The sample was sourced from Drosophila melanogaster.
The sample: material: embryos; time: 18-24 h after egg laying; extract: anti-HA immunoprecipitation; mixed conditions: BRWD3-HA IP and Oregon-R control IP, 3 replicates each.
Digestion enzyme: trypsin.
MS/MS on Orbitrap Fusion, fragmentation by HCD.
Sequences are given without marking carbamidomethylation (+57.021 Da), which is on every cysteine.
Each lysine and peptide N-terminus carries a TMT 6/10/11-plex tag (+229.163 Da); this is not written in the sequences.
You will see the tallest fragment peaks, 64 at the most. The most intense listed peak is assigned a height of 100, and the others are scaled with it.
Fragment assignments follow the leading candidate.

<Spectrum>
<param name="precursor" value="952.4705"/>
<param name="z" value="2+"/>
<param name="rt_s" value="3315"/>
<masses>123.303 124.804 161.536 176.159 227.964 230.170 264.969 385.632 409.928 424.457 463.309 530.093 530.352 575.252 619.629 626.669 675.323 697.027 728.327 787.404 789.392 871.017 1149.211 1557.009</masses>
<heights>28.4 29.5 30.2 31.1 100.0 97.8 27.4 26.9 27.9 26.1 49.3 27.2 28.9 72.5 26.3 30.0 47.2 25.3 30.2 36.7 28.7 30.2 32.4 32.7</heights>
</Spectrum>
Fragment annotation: 463.31 = y2+ +SK; 575.25 = b3+ +DDD; 787.40 = b5+ +VI; 230.17 = tag ion
Top candidate: DDDVICTTEYSK [0.90]
Molecular formula: C75[13C]8H132N16[15N]2O30S
Calculated mass: 1902.9287 Da
Mass error: -1.2 ppm
Intensity explained: 28%
Bonds covered: 3 of 11
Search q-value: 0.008
Precursor neutral mass: 1902.926 Da